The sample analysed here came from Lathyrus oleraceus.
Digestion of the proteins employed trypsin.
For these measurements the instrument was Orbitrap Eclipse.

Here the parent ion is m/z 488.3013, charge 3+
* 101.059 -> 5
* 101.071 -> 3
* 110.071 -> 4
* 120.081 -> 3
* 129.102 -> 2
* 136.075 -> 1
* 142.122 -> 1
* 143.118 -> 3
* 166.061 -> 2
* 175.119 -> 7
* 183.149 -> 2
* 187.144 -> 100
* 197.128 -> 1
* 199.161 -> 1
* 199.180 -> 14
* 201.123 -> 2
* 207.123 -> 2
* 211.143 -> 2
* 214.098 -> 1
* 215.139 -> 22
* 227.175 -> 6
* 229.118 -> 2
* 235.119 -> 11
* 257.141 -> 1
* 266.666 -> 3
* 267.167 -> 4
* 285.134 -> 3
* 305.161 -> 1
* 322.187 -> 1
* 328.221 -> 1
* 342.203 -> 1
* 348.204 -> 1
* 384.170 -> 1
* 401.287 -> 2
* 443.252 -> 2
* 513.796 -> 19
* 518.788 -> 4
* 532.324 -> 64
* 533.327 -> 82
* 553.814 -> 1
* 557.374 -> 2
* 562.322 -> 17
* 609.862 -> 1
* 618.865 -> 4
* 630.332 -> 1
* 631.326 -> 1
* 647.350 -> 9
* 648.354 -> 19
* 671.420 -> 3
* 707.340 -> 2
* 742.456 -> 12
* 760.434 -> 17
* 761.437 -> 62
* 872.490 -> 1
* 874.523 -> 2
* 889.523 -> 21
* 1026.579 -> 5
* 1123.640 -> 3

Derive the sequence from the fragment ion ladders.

With m/z 488.3013 and charge 3+, the precursor has a neutral mass of 1461.882 Da.

The y-ion series, read from the C-terminus, with a start of 19.018 (water plus a proton):
y1 175.119: +156.101 = R
y3 401.287: +226.168 = perhaps L/I + L/I
y 557.374: +156.087 = a gap, perhaps R, or G + V
y 671.420: +114.046 = N
y 742.456: +71.036 = A
y 889.523: +147.067 = F
y 1026.579: +137.056 = H
y 1123.640: +97.061 = P
Going from the last y ion to the whole peptide (MH+): 339.25 = residues not identified by this step

So far the sequence reads <gap 339.25>PHFAN<gap 156.087><gap 226.168>R, with masses in place of the unread parts.

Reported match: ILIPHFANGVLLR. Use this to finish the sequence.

ILI accounts for the 339.25 gap (calc. 339.252).
GV accounts for the 156.087 gap (calc. 156.090).
LL accounts for the 226.168 gap (calc. 226.168).
Calculated mass 1461.882 Da; observed 1461.882 Da.

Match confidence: almost certain
Peaks accounted for: 110.071 = imm(H), 120.081 = imm(F), 175.119 = y1+, 199.180 = a2+, 227.175 = b2+, 348.204 = IPH internal, 401.287 = y3+, 513.796 = y9++, 553.814 = y10-NH3++, 557.374 = y5+, 562.322 = y10++, 618.865 = y11++, 671.420 = y6+, 742.456 = y7+, 889.523 = y8+, 1026.579 = y9+, 1123.640 = y10+
Probably mixed in: TLLDPLFR, charge 2, m/z 487.79; its peaks: 215.139 = b2+, 322.187 = y2+, 328.221 = b3+, 443.252 = b4+, 532.324 = y4+, 647.350 = y5+, 760.434 = y6+